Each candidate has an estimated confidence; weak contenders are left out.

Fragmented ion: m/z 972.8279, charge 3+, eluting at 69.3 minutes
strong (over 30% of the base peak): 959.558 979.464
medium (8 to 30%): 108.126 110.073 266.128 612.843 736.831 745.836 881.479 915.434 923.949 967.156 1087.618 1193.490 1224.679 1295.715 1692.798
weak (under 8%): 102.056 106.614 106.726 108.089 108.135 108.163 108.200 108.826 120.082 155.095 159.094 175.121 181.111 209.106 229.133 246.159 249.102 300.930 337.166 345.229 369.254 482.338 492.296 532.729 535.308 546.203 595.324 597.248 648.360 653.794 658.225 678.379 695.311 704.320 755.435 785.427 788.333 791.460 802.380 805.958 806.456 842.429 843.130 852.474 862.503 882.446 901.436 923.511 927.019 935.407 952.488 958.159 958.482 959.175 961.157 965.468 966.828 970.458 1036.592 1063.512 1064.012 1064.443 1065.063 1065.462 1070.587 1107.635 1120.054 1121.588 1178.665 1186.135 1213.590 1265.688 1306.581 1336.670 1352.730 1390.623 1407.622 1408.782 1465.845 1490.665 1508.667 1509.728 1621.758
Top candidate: [Formyl]-MDDREIFEELTTLAHQPAIWFVAR
Confidence: 0.45
Observed mass: 2915.462 Da
Identified fragments:
y8: 959.56
b16++: 979.46
y9: 1087.62
Imm-H: 110.07
y10: 1224.68
y10++: 612.84
b14: 1692.80
precursor-NH3+++: 967.16
b15++: 915.43
b12-H2O++: 745.84
y22+++: 881.48
internal-HQ: 266.13
y11: 1295.72
b9: 1193.49
precursor-H2O+++: 966.83
b11-H2O++: 695.31
y1: 175.12
y5: 678.38
b6: 788.33
b8: 1064.44
b13-H2O++: 802.38
b10: 1306.58
b10++: 653.79
b13: 1621.76
internal-AHQ: 337.17
y11++: 648.36
b7: 935.41
y7: 862.50
b9++: 597.25
b12: 1508.67
b11++: 704.32
internal-AH: 209.11
y21+++: 843.13
b19++: 1120.05
b12-H2O: 1490.67
y4: 492.30
y9-NH3: 1070.59
y13++: 755.44
y2: 246.16
b11: 1407.62
b18++ isotope: 1064.01
b8++: 532.73
b5-NH3: 658.23
y14++ isotope: 806.46
y6: 791.46
y18++: 1065.06
b16-H2O++: 970.46
y3: 345.23
y16++: 927.02
internal-AH-CO: 181.11
Imm-E: 102.06
b4: 546.20
Imm-W: 159.09
y14++: 805.96
y20++: 1186.14
b18++: 1063.51
Imm-F: 120.08
y2-NH3: 229.13

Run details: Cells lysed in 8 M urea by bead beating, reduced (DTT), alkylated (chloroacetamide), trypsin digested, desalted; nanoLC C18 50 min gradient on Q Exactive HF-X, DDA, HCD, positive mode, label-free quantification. Sample conditions: material: bacterial cells; medium: meat simulation medium; time: exponential growth phase. Proteins were cut into peptides with trypsin. The mass spectrometer used was Q Exactive HF-X, with HCD as the fragmentation method.